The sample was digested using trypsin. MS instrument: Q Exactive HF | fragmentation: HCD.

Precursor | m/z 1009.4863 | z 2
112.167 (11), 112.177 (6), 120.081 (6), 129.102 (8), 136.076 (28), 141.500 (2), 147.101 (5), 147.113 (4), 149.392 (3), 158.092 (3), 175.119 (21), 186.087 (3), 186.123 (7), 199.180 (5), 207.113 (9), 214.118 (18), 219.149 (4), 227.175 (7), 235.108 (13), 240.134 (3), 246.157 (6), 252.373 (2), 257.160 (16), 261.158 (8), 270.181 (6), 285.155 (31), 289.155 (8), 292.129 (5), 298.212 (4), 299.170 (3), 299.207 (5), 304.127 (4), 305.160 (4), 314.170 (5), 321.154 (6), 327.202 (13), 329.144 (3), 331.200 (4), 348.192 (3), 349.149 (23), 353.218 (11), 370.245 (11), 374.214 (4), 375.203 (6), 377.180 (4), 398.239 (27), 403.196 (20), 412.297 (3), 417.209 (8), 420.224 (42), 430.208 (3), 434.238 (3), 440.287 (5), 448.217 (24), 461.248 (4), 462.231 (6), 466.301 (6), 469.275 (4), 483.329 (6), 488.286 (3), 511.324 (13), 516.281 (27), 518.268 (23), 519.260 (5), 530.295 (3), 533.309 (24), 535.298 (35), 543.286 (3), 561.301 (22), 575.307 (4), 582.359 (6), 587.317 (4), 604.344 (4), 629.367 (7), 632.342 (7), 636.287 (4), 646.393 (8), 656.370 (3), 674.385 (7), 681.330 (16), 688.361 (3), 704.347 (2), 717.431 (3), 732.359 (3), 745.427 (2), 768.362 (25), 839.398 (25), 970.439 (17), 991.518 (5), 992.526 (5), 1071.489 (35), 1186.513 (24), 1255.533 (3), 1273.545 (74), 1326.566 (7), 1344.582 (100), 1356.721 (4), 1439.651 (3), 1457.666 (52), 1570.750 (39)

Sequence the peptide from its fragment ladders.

The neutral mass of the precursor (m/z 1009.4863, 2+) is 2016.958 Da.

The y series is read from the C-terminus and starts from water plus a proton (19.018):
y1 175.119: +156.101 = R
y2 246.157: +71.038 = A
y3 374.214: +128.057 = Q
y4 461.248: +87.034 = S
y5 518.268: +57.020 = G
y6 681.330: +163.062 = Y
y7 768.362: +87.032 = S
y8 839.398: +71.036 = A
y 1273.545: +434.147 = a gap that this step does not resolve
y 1344.582: +71.037 = A
y 1457.666: +113.084 = L/I
y 1570.750: +113.084 = L/I
Last y ion to MH+: 447.22 = a gap that this step does not resolve

Reading from the N-terminal end, the b series starts at a proton (1.007):
b2 235.108: +234.101 = a gap that could be A + Y, or F + S, or H + P
b3 292.129: +57.021 = G
b4 349.149: +57.020 = G
b5 448.217: +99.068 = V
b6 561.301: +113.084 = L/I
b7 674.385: +113.084 = L/I
b8 745.427: +71.042 = A

The steps fix (234.101 Da)GGVLLA(434.147 Da)ASYGSQAR, where a mass stands for residues that they leave open. L = Leu or Ile.

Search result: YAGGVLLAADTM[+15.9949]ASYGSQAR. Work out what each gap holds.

The gap of 234.101 is YA, calculated 234.100.
The gap of 434.147 is ADTM[+15.9949], calculated 434.147.
The whole peptide comes to 2016.957 Da, against 2016.958 measured.

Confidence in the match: near certain, 99%
Marked peaks:
136.08: imm Y
158.09: y1-NH3
175.12: y1
186.09: internal AGG
199.18: internal LL-CO
207.11: a2
214.12: internal GGV
227.18: internal LL
235.11: b2
246.16: y2
270.18: internal GVL
285.16: internal AGGV
292.13: b3
298.21: internal LLA
321.15: a4
327.20: internal GGVL
349.15: b4
374.21: y3
420.22: a5
430.21: b5-H2O
448.22: b5
461.25: y4
518.27: y5
533.31: a6
543.29: b6-H2O
561.30: b6
646.39: a7
656.37: b7-H2O
674.39: b7
681.33: y6
717.43: a8
745.43: b8
768.36: y7
839.40: y8
1255.53: y12-H2O
1273.55: y12
1326.57: y13-H2O
1344.58: y13
1439.65: y14-H2O
1457.67: y14
1570.75: y15